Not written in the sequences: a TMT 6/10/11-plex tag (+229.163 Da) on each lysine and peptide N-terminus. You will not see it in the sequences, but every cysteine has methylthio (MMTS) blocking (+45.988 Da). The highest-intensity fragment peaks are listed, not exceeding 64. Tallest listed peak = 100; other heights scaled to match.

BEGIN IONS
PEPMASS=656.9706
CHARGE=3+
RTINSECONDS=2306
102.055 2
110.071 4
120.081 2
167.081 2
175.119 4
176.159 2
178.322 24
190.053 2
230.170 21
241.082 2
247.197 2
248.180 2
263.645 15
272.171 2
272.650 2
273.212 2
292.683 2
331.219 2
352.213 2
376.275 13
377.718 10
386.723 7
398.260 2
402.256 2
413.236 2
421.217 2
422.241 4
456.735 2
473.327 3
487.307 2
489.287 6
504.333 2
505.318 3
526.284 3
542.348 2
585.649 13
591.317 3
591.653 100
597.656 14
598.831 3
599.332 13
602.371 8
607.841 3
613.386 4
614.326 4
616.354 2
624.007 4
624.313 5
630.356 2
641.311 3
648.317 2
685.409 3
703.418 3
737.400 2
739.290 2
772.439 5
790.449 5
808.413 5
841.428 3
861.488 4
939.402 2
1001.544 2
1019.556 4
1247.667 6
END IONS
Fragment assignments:
mz,ion
175.119,y(1) +R
331.219,b(1) +T
402.256,b(2) +A
489.287,b(3) +S
602.371,b(4) +L
703.418,b(5) +T
790.449,b(6) +S
861.488,b(7) +A
1019.556,b(9) +AS
1247.667,b(11) +ID
739.290,y(6)-H3PO4
939.402,y(8)-H3PO4
685.409,b(5)-H2O
772.439,b(6)-H2O
1001.544,b(9)-H2O
624.313,precursor-H3PO4(3+)
230.170,intact tag
Interpretation: TASLTSAASIDGS[Phospho]RS[Phospho]R (high, 90%)
PTMs: phosphorylation on S13 and phosphorylation on S15; Share of listed intensity explained: 22%; Protein: Protein NDRG2 (Ndrg2, Q9QYG0); Location: 330-345; Measured neutral mass: 1967.890 Da; Order not shown by the fragments: A8-S9, I10-D11, G12-S15

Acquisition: Sample from Mus musculus. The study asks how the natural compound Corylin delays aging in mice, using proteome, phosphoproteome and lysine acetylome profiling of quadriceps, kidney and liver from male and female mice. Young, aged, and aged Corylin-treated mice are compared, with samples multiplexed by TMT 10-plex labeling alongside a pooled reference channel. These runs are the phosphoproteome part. Conditions of this sample: strain: C57BL/6J; material: quadriceps muscle; extract: TiO2 phosphopeptide enrichment (acetyl-lysine flow-through); sex: female; mixed groups: young, aged, aged + Corylin, pooled reference. Enzyme used for proteolysis: trypsin. Recorded on Orbitrap Fusion Lumos.